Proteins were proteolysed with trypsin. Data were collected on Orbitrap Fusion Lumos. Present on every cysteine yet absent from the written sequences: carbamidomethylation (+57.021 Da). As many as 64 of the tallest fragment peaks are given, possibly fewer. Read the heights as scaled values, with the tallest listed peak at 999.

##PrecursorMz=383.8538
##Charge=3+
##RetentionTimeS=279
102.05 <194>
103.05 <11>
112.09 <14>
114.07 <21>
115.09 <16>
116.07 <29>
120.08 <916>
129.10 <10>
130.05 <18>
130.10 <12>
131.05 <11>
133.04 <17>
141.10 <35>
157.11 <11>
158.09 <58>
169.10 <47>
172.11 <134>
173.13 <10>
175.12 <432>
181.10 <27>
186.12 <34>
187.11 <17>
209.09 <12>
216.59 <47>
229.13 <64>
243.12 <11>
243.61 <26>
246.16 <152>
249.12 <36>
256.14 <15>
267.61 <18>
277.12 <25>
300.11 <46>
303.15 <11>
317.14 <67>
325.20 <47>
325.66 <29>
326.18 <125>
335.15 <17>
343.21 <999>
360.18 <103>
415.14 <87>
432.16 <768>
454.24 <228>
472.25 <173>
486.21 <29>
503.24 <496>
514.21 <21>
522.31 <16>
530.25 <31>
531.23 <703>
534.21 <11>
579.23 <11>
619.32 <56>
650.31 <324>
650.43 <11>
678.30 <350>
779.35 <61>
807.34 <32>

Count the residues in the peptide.
Number of residues: 9.

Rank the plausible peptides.
  CRDVFEPAR (99%)

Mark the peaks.
y3	343.21
immonium F	120.08
b3	432.16
b4	531.23
a4	503.24
y1	175.12
b5	678.30
a5	650.31
y4-H2O	454.24
immonium E	102.05
y4	472.25
y2	246.16
y3 2+	172.11
y3-NH3	326.18
b3-NH3	415.14
b2	317.14
y2-NH3	229.13
a6	779.35
y1-NH3	158.09
y5	619.32
y3-H2O	325.20
b3 2+	216.59
int(PA)	169.10
b2-NH3	300.11
int(FE-CO)	249.12
int(PA-CO)	141.10
b6	807.34
int(FE)	277.12
b4-NH3	514.21
a1	133.04
immonium R-NH3	112.09
y1-H2O	157.11